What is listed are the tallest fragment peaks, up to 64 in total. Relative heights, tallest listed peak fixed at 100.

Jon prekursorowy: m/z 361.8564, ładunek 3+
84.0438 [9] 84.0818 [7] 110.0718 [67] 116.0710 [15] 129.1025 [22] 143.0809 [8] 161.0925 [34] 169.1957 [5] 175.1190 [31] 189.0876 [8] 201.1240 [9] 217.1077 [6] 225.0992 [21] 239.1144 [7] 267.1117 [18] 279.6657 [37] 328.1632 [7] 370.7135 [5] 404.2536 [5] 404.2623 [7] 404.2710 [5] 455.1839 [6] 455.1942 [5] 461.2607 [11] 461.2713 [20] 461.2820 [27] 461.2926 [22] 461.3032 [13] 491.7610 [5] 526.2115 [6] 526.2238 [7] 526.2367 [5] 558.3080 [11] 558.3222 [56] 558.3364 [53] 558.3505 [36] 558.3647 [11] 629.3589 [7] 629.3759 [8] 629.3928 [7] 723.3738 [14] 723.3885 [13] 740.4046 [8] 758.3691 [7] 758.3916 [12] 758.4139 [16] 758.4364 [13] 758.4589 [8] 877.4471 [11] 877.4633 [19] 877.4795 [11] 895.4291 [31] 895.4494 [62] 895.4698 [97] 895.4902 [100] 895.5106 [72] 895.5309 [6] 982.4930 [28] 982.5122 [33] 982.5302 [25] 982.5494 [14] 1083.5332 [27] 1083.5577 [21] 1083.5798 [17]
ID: TSHEAPGTKR, probability 99%
Precursor error: +0.5 ppm; Share of listed intensity explained: 36%; Backbone bonds with an ion: 8 of 9; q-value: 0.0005; Protein match: Leucine-rich repeat-containing protein 41 (LRRC41, Q15345); Protein positions: 347-356; Order not fixed by the main ion series: T8-K9
Interpreted peaks: y8 = 895.4698, immonium H = 110.0718, y5 = 558.3364, a2 = 161.0925, y9 = 982.5122, y1 = 175.1190, y4 = 461.2820, p = 1083.5577, y8-H2O = 877.4633, y7 = 758.4139, immonium E-H2O = 84.0438, y6 = 629.3759, y7-H2O = 740.4046, b2 = 189.0876, immonium K-NH3 = 84.0818, b5 = 526.2238, y3 = 404.2623, b4 = 455.1839, y9²⁺ = 491.7610, y7-H2O²⁺ = 370.7135

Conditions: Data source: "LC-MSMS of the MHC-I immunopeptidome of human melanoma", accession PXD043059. Sample organism: Homo sapiens. Recorded for this sample: extract: MHC class I immunoprecipitated peptides. The peptides under study were measured in the absence of a protease digestion step. MS/MS acquired on orbitrap.